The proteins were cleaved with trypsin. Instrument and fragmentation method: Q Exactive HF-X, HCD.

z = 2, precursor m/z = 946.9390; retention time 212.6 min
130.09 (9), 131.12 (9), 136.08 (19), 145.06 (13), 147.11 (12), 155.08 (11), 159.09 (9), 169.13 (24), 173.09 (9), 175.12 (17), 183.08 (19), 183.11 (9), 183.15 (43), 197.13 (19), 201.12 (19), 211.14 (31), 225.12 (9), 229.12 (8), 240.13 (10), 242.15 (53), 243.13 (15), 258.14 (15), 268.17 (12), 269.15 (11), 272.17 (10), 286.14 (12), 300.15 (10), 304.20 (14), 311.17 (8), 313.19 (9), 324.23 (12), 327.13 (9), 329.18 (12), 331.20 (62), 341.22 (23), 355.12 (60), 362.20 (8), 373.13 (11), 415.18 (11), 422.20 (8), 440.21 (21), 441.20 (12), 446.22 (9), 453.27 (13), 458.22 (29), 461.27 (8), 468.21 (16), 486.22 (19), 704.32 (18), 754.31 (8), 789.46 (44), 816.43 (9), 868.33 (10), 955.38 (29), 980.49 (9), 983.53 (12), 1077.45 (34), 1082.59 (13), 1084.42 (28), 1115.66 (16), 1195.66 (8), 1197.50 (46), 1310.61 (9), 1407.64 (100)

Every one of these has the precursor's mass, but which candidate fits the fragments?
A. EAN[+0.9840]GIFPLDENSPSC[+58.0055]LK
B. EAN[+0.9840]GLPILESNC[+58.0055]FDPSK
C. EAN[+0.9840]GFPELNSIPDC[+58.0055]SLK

Select B (EAN[+0.9840]GLPILESNC[+58.0055]FDPSK).

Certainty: 0.98
Annotated peaks: y1 = 147.11 | y3 = 331.20 | y4 = 446.22 | y6 = 754.31 | y8 = 955.38 | y9 = 1084.42 | y10 = 1197.50 | y11 = 1310.61 | y12 = 1407.64 | y12 2+ = 704.32 | b4 = 373.13 | b5 = 486.22 | y1-NH3 = 130.09 | y3-H2O = 313.19 | b2-H2O = 183.08 | b4-H2O = 355.12 | b5-H2O = 468.21 | a2 = 173.09 | a5 = 458.22 | internal LP-CO = 183.15 | internal LP = 211.14 | internal LE-H2O = 225.12 | internal LE = 243.13 | internal GLP = 268.17 | internal N[+0.9840]GL = 286.14 | internal LPI = 324.23 | internal PILE = 453.27